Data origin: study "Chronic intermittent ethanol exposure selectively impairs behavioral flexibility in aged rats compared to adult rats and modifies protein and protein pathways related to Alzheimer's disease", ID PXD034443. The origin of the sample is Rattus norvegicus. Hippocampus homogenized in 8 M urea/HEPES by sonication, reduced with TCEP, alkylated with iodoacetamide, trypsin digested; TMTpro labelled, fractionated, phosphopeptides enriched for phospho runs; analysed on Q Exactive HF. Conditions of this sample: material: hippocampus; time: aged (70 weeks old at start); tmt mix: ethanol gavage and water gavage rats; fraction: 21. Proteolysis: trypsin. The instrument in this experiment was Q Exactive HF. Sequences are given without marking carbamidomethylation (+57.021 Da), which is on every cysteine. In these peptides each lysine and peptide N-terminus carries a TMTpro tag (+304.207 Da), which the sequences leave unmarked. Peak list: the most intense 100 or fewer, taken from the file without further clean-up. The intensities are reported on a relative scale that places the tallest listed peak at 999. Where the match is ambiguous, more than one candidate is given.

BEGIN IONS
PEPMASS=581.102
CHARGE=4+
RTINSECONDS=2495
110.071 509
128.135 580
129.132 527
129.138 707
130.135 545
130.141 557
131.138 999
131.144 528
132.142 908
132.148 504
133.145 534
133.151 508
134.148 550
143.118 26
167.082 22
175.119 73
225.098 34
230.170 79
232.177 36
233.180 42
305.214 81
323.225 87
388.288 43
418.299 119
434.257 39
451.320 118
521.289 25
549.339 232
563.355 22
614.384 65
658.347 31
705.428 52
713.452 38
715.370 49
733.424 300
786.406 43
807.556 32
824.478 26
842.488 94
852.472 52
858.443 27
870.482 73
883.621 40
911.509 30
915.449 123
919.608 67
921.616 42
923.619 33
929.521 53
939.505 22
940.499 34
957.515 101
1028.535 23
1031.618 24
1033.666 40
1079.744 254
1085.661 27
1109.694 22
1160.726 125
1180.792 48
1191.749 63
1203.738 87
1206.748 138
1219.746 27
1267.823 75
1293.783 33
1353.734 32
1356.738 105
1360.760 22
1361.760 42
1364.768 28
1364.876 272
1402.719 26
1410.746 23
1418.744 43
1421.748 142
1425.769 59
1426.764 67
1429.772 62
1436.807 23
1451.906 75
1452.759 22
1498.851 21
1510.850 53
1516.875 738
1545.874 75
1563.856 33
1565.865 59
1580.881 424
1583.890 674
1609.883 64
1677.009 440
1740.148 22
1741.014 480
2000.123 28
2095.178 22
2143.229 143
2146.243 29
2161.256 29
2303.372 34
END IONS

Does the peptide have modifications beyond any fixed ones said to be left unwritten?
No.

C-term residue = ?
It is lysine (K).

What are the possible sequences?
LMPSHSPSTPVKK
Confidence: 0.99

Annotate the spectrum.
* 110.071 = H immonium
* 128.135 = reporter
* 129.132 = reporter
* 129.138 = reporter
* 130.135 = reporter
* 130.141 = reporter
* 131.138 = reporter
* 131.144 = reporter
* 132.142 = reporter
* 132.148 = reporter
* 133.145 = reporter
* 133.151 = reporter
* 134.148 = reporter
* 305.214 = whole tag
* 418.299 = b1
* 451.320 = y1
* 549.339 = b2
* 705.428 = a4
* 733.424 = b4
* 842.488 = a5
* 852.472 = b5-18
* 870.482 = b5
* 883.621 = y2
* 929.521 = a6
* 939.505 = b6-18
* 957.515 = b6
* 1079.744 = y4
* 1180.792 = y5
* 1267.823 = y6
* 1364.876 = y7
* 1451.906 = y8

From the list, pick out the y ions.
y1, y2, y4, y5, y6, y7 and y8.

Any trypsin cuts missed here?
1 in total, after K12.

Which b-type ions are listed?
b1, b2, b4, b5 and b6.

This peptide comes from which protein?
Uncharacterized protein C6orf136 homolog (Q6MG12), residues 136 to 148 (not unique: other genes encoding it, 1).